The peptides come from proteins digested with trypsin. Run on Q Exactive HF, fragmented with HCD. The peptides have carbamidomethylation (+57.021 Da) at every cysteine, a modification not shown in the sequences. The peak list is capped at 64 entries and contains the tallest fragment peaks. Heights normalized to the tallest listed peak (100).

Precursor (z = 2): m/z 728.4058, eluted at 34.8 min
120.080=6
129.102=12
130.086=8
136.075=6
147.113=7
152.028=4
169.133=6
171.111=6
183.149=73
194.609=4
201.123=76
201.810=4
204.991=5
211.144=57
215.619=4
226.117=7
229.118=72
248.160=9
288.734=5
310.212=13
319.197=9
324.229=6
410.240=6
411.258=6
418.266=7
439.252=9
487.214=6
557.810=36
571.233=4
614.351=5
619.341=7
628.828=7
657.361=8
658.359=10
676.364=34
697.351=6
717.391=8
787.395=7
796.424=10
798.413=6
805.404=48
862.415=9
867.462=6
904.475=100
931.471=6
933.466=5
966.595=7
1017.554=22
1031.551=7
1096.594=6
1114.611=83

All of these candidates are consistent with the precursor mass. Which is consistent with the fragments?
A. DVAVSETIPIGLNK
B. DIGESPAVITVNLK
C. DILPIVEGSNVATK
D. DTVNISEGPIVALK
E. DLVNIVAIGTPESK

C

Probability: 0.99
Peak assignments: y1-H2O = 129.102 | y1-NH3 = 130.086 | y1 = 147.113 | int(VA) = 171.111 | int(LP-CO) = 183.149 | a2 = 201.123 | int(LP) = 211.144 | b2 = 229.118 | y2 = 248.160 | int(PIV) = 310.212 | y3 = 319.197 | int(ILP) = 324.229 | a4 = 411.258 | y4 = 418.266 | b4 = 439.252 | y11^2+ = 557.810 | y12^2+ = 614.351 | y6 = 619.341 | y7 = 676.364 | y8-H2O = 787.395 | y8 = 805.404 | y9 = 904.475 | y10 = 1017.554 | y11-H2O = 1096.594 | y11 = 1114.611